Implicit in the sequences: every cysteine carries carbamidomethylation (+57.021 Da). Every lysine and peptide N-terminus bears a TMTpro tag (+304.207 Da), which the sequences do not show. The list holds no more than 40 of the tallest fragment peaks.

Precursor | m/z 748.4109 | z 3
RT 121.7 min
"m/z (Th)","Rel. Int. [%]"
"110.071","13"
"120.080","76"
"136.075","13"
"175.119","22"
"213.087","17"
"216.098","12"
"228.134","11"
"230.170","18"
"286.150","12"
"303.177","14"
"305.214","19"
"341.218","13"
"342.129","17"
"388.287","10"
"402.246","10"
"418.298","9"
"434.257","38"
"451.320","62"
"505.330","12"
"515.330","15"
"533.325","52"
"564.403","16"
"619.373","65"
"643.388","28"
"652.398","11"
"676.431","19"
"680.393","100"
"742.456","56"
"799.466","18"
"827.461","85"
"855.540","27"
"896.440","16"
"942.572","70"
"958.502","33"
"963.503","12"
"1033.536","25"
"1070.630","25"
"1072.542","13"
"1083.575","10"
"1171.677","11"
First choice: EVFFMNTQSIVQLVQR - near certain, 99%
Modifications: only the fixed ones | Monoisotopic mass: 2242.2105 Da | Precursor error: +0.2 ppm | Explained intensity: 71% | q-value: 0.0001 | Neutral mass: 2242.211 Da | Residues whose order the peaks leave open: none
Marked peaks: 680.393 = b3, 827.461 = b4, 120.080 = F immonium, 942.572 = y8, 742.456 = y6, 533.325 = b2, 434.257 = b1, 958.502 = b5, 643.388 = y5, 855.540 = y7, 1070.630 = y9, 175.119 = y1, 305.214 = intact tag, 799.466 = a4, 515.330 = y4, 303.177 = y2, 341.218 = IVQ internal, 1072.542 = b6, 505.330 = a2, 216.098 = NT internal, 286.150 = y2-NH3, 1171.677 = y10, 228.134 = VQ internal, 652.398 = a3, 402.246 = y3

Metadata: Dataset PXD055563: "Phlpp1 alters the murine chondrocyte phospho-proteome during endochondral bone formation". The sample under study is from Mus musculus. The sample: material: chondrocytes; extract: total protein (unenriched); fraction: 08. Digestion protease: trypsin. The peptides were measured on Orbitrap Fusion Lumos.